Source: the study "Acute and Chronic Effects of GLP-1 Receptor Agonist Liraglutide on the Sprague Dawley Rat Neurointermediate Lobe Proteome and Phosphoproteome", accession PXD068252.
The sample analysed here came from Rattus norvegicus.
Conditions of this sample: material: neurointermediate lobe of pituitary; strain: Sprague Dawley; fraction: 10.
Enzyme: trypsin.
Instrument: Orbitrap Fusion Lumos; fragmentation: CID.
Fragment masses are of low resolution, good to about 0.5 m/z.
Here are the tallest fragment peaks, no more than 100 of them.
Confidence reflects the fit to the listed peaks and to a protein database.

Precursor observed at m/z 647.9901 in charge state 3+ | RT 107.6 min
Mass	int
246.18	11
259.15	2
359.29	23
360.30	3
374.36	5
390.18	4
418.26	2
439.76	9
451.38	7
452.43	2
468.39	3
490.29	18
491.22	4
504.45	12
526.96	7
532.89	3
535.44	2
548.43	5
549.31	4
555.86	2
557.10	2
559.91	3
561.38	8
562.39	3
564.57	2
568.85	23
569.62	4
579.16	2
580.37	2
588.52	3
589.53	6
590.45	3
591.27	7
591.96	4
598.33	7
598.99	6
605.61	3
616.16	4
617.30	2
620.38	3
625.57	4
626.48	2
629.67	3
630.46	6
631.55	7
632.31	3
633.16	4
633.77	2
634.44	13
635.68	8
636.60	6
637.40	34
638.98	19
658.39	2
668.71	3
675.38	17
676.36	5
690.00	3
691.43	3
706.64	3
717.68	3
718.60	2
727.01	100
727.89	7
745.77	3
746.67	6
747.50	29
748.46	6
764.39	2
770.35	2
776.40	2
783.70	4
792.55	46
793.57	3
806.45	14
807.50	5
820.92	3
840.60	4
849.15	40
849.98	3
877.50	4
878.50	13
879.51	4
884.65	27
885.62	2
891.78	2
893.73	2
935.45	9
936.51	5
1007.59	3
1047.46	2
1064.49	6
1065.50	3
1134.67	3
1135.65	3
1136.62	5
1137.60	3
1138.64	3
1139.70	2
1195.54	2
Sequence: [TMTpro]-GTGGGLMEEMNAMLAR (prob. 99%)
Mods: a TMTpro tag on the N-terminus; Elemental formula: C73[13C]7H137N21[15N]2O26S3; Calculated mass: 1940.9443 Da; Cleavages seen: 10 of 15; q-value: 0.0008; Residues the ladder does not order: G1-L6
Ions assigned: y2 at 246.18 | y3 at 359.29 | y3+i at 360.30 | b7^2 at 439.76 | y4 at 490.29 | y4+i at 491.22 | b8^2 at 504.45 | y5 at 561.38 | y5+i at 562.39 | b9^2 at 568.85 | y10^2 at 598.33 | b5 or b10^2 at 634.44 | y6-NH3 at 658.39 | y6 at 675.38 | y6+i at 676.36 | b12^2 at 727.01 | b6 at 747.50 | b6+i at 748.46 | b13^2 at 792.55 | y7 at 806.45 | y7+i at 807.50 | b14^2 at 849.15 | b7 at 878.50 | b7+i at 879.51 | b15^2 at 884.65 | y8 at 935.45 | y8+i at 936.51 | b8 at 1007.59 | y9 at 1064.49 | y9+i at 1065.50 | b9 at 1136.62 | b9+i at 1137.60 | y10 at 1195.54